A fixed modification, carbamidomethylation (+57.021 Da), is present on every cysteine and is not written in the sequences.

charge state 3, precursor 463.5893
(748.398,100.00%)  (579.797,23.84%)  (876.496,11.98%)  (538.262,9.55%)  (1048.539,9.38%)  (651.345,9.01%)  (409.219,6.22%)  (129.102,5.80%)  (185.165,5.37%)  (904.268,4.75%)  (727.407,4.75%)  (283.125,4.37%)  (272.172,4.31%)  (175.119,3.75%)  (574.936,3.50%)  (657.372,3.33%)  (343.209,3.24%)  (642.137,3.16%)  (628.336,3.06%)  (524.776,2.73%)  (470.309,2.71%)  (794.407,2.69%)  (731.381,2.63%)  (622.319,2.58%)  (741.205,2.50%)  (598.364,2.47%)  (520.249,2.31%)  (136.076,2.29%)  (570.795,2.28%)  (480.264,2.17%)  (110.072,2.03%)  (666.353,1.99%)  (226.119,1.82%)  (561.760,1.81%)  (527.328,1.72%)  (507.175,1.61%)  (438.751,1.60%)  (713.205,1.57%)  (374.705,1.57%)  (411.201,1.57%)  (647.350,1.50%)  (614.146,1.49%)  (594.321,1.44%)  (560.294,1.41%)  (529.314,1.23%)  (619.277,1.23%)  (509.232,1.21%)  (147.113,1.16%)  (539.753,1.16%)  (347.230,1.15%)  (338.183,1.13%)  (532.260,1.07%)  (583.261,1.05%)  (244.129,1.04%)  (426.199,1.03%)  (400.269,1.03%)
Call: VLQGDKPIEAYR
Confidence: 0.99
Molecular formula: C62H101N17O19 | Mass error: +0.1 ppm | Matched intensity: 68% | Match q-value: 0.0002 | Source protein: Ubiquitin-activating enzyme E1 C-terminal domain-containing protein (PPAR00522_LOCUS579, A0A7S0Y9F7) | Residues: 429-440 | Observed mass: 1387.746 Da | Order not shown by the fragments: V1-Q3, G4-D5
Explained peaks:
(748.398,100.00%) [y6]  (579.797,23.84%) [y10-H2O(2+)]  (876.496,11.98%) [y7]  (538.262,9.55%) [y4]  (1048.539,9.38%) [y9]  (651.345,9.01%) [y5]  (409.219,6.22%) [y3]  (129.102,5.80%) [unassigned]  (185.165,5.37%) [a2]  (904.268,4.75%) [unassigned]  (727.407,4.75%) [unassigned]  (283.125,4.37%) [unassigned]  (272.172,4.31%) [unassigned]  (175.119,3.75%) [y1]  (574.936,3.50%) [unassigned]  (657.372,3.33%) [unassigned]  (343.209,3.24%) [unassigned]  (642.137,3.16%) [unassigned]  (628.336,3.06%) [unassigned]  (524.776,2.73%) [y9(2+)]  (470.309,2.71%) [unassigned]  (794.407,2.69%) [unassigned]  (731.381,2.63%) [unassigned]  (622.319,2.58%) [unassigned]  (741.205,2.50%) [unassigned]  (598.364,2.47%) [unassigned]  (520.249,2.31%) [y4-H2O]  (136.076,2.29%) [imm. Y]  (570.795,2.28%) [unassigned]  (480.264,2.17%) [unassigned]  (110.072,2.03%) [unassigned]  (666.353,1.99%) [unassigned]  (226.119,1.82%) [unassigned]  (561.760,1.81%) [unassigned]  (527.328,1.72%) [unassigned]  (507.175,1.61%) [unassigned]  (438.751,1.60%) [y7(2+)]  (713.205,1.57%) [unassigned]  (374.705,1.57%) [y6(2+)]  (411.201,1.57%) [unassigned]  (647.350,1.50%) [unassigned]  (614.146,1.49%) [unassigned]  (594.321,1.44%) [unassigned]  (560.294,1.41%) [unassigned]  (529.314,1.23%) [unassigned]  (619.277,1.23%) [unassigned]  (509.232,1.21%) [unassigned]  (147.113,1.16%) [unassigned]  (539.753,1.16%) [unassigned]  (347.230,1.15%) [unassigned]  (338.183,1.13%) [y2]  (532.260,1.07%) [unassigned]  (583.261,1.05%) [unassigned]  (244.129,1.04%) [int(DK)]  (426.199,1.03%) [unassigned]  (400.269,1.03%) [unassigned]

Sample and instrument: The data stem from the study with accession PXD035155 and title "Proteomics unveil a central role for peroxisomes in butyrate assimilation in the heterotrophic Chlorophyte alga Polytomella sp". The biological material was derived from Polytomella sp. SAG 198.80. The proteins underwent trypsin digestion. Recorded on Q Exactive HF.